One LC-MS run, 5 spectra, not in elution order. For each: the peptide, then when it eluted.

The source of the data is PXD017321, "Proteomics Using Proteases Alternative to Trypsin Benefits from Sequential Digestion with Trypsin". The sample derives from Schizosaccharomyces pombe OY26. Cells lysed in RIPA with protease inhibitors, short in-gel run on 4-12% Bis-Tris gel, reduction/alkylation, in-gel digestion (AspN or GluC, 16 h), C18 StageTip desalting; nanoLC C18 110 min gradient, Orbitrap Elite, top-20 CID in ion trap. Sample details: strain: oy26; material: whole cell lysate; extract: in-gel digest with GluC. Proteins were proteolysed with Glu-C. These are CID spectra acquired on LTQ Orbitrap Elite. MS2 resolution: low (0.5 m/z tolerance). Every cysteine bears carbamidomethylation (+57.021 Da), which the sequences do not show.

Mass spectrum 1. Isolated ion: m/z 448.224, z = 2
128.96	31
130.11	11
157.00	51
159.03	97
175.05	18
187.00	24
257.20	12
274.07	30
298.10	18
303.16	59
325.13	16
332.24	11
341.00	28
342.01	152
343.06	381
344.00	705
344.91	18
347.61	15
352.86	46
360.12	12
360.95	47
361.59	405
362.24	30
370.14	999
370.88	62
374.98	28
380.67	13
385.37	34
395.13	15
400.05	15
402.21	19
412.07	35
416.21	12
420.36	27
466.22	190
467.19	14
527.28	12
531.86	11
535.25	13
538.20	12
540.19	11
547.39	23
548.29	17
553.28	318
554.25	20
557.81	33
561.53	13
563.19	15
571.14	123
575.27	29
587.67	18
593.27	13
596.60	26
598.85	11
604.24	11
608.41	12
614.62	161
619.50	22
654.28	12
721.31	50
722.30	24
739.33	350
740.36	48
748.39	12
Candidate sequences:
* GVWSYQR (0.99)
Interpreted peaks: 159.03 [imm. W], 303.16 [y(2)], 343.06 [b(3)], 370.14 [y(5)++], 466.22 [y(3)], 467.19 [y(3) iso1], 553.28 [y(4)], 554.25 [y(4) iso1], 575.27 [b(5)-H2O], 739.33 [y(5)], 740.36 [y(5) iso1]
Elution time: 58.1 minutes

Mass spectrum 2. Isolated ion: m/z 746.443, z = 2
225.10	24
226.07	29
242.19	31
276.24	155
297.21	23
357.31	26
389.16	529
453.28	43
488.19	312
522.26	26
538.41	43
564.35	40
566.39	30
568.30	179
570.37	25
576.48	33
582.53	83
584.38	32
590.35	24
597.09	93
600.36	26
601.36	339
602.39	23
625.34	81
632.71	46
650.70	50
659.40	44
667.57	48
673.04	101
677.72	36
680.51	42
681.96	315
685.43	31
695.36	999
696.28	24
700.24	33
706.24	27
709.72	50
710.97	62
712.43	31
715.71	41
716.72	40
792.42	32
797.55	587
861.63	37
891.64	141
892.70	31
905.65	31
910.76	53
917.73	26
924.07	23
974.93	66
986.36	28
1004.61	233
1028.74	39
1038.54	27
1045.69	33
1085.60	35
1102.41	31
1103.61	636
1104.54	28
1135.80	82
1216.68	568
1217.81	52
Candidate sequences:
* [Acetyl]-SLGGPQIPVIVLKE (0.99)
Interpreted peaks: 225.10 [b(2)-H2O], 276.24 [y(2)], 357.31 [b(4)], 389.16 [y(3)], 488.19 [y(4)], 564.35 [b(6)-H2O], 568.30 [y(10)++], 582.53 [b(6)], 584.38 [y(5)-NH3], 597.09 [y(11)++], 601.36 [y(5)], 602.39 [y(5) iso1], 625.34 [y(12)++], 673.04 [b(13)++ or y(13)-H2O++], 681.96 [y(13)++], 695.36 [b(7)], 696.28 [b(7) iso1], 792.42 [b(8)], 797.55 [y(7)], 891.64 [b(9)], 910.76 [y(8)], 1004.61 [b(10)], 1038.54 [y(9)], 1085.60 [b(11)-H2O], 1103.61 [b(11)], 1104.54 [b(11) iso1], 1135.80 [y(10)], 1216.68 [b(12)], 1217.81 [b(12) iso1]
Elution time: 125.0 minutes

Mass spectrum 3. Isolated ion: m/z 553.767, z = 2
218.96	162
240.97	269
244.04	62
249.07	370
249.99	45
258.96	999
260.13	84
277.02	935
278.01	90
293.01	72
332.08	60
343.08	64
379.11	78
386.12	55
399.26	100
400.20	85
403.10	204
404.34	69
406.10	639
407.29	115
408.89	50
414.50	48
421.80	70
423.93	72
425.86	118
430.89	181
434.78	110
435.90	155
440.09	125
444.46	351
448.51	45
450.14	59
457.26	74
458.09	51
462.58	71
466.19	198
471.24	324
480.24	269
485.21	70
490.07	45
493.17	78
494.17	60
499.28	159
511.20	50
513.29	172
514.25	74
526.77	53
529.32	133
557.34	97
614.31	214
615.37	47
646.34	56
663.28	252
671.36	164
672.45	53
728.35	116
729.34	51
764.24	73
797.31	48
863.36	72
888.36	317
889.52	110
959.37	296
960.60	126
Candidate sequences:
* SRVTLGGGCAE (0.99)
Interpreted peaks: 218.96 [y(2)], 244.04 [b(2)], 343.08 [b(3)], 379.11 [y(3)], 435.90 [y(4)], 444.46 [b(4)], 480.24 [b(10)++], 493.17 [y(5)], 529.32 [a(5)], 557.34 [b(5)], 614.31 [b(6)], 615.37 [b(6) iso1], 663.28 [y(7)], 671.36 [b(7)], 672.45 [b(7) iso1], 728.35 [b(8)], 729.34 [b(8) iso1], 764.24 [y(8)], 863.36 [y(9)], 888.36 [b(9)], 889.52 [b(9) iso1], 959.37 [b(10)]
Elution time: 46.3 minutes

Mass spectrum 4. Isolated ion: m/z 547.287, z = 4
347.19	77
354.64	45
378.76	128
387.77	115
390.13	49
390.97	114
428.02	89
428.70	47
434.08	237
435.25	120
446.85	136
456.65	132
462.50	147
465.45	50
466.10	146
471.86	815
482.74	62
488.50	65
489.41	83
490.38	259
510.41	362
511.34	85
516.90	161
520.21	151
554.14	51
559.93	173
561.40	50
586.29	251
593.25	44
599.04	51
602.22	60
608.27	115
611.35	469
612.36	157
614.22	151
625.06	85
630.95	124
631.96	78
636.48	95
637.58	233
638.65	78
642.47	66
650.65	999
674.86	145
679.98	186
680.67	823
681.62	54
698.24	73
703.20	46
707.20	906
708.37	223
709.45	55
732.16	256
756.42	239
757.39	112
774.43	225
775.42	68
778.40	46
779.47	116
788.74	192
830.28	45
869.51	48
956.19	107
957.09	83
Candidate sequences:
* LRRVKSMSPDELYTYAKE (0.99)
Interpreted peaks: 347.19 [y(3)], 387.77 [y(6)++], 471.86 [b(12)+++], 510.41 [y(4)], 511.34 [y(4) iso1], 559.93 [b(14)+++], 593.25 [y(5)-H2O], 611.35 [y(5)], 612.36 [y(5) iso1], 636.48 [b(5)-NH3], 650.65 [b(11)++], 680.67 [b(17)+++], 707.20 [b(12)++], 756.42 [y(6)-H2O], 757.39 [y(6)-H2O iso1], 774.43 [y(6)], 775.42 [y(6) iso1], 788.74 [b(13)++], 869.51 [y(7)-H2O], 956.19 [b(16)++]
Elution time: 63.5 minutes

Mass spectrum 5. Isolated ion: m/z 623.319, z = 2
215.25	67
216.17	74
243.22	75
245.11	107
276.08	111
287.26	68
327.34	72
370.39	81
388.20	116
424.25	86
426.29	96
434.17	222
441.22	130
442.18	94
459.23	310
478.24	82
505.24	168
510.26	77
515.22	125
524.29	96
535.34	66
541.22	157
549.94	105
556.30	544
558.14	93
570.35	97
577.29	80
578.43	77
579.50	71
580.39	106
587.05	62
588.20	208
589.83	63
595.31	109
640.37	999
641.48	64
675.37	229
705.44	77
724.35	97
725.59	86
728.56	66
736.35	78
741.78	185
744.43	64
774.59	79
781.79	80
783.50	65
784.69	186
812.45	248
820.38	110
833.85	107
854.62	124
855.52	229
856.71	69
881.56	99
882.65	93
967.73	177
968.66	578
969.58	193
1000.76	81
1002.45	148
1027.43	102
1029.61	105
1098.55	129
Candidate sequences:
* VLNVDVTASQAE (0.99)
Interpreted peaks: 327.34 [b(3)], 426.29 [b(4)], 434.17 [y(4)], 505.24 [y(5)], 524.29 [b(5)-NH3], 541.22 [b(5)], 640.37 [b(6)], 641.48 [b(6) iso1], 705.44 [y(7)], 724.35 [b(7)-NH3], 812.45 [b(8)], 820.38 [y(8)], 881.56 [b(9)-H2O], 1027.43 [b(10)], 1098.55 [b(11)]
Elution time: 81.5 minutes